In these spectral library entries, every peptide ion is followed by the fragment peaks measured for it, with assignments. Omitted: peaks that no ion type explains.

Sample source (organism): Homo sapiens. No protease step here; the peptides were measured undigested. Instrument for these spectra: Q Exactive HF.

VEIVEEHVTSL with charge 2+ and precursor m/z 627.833
102.056 104 imm. E
110.072 77 imm. H
132.102 256 y1
185.165 104 IV-CO internal
189.088 35 TS internal
201.124 725 a2
213.160 64 IV internal
215.139 56 EI-CO internal
219.134 197 y2
229.119 999 b2
237.136 37 HV internal
243.134 68 EI internal
342.203 210 b3
366.177 44 EHV internal
396.152 75 EEH internal
495.221 154 VEEH internal
556.314 191 y5
808.419 92 a7
814.394 218 y7
836.420 85 b7
895.452 88 y8-H2O
913.464 330 y8
1026.549 263 y9
1036.531 105 b9
Confidence: confident, 99%

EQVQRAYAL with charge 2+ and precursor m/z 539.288
84.045 281 imm. E-H2O
86.097 834 imm. L/I
101.071 88 imm. Q
102.056 251 a1
132.102 726 y1
136.076 999 imm. Y
203.140 463 y2
207.113 115 AY-CO internal
228.135 41 QV internal
230.114 42 a2
235.108 96 AY internal
240.098 468 b2-H2O
241.083 66 b2-NH3
258.109 204 b2
285.167 68 QR internal
339.167 194 b3-H2O
519.266 50 QRAY internal
593.341 208 y5
623.326 305 b5-H2O
641.339 58 b5
694.363 531 b6-H2O
704.381 82 y6-NH3
712.374 190 b6
721.401 522 y6
820.469 801 y7
847.438 98 a7
857.430 448 b7-H2O
875.438 174 b7
928.462 227 b8-H2O
946.473 99 b8
Confidence: confident, 99%